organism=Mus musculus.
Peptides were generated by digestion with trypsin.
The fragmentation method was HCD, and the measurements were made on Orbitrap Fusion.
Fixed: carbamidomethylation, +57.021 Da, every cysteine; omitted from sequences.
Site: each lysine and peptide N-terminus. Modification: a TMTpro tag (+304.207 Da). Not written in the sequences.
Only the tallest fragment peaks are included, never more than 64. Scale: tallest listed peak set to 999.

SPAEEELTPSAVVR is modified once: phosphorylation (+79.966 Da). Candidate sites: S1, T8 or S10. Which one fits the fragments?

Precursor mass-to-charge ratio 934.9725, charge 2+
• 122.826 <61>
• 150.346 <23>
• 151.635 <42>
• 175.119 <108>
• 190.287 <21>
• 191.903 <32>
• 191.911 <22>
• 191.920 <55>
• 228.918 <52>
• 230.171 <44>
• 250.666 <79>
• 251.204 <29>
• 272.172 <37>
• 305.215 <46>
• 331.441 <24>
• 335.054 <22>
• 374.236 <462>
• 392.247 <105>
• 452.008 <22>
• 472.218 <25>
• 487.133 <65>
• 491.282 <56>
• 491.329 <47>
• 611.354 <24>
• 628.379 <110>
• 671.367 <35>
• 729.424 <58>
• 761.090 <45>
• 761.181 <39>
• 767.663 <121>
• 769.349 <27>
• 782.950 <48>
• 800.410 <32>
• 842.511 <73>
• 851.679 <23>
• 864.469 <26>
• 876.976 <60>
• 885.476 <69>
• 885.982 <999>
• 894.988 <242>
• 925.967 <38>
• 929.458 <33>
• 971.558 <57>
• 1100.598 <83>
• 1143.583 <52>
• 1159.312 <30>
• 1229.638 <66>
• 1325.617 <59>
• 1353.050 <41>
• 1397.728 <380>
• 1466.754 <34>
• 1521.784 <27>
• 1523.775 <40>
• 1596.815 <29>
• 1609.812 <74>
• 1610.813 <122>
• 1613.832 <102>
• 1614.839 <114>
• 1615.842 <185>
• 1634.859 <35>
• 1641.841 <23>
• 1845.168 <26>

The residue carrying it is S1: S[Phospho]PAEEELTPSAVVR. The observation of y8 at 842.511, y10 at 1100.598 and y13 at 1397.728 is consistent with S1 and inconsistent with T8. Placement on S1 fits y6 at 628.379, y10 at 1100.598 and y13 at 1397.728; placement on S10 does not.

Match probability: 0.99
Identified fragments: prec-H3PO4++ 885.982, y13 1397.728, y6 628.379, y1 175.119, y10 1100.598, y8 842.511, y11 1229.638, y7 729.424, y9 971.558, b8-H3PO4 1143.583, tag ion 305.215, prec-H2O++ 925.967, b4-H3PO4 671.367, b6-H3PO4 929.458, b5-H3PO4 800.410, b4 769.349, b1 472.218, y6-NH3 611.354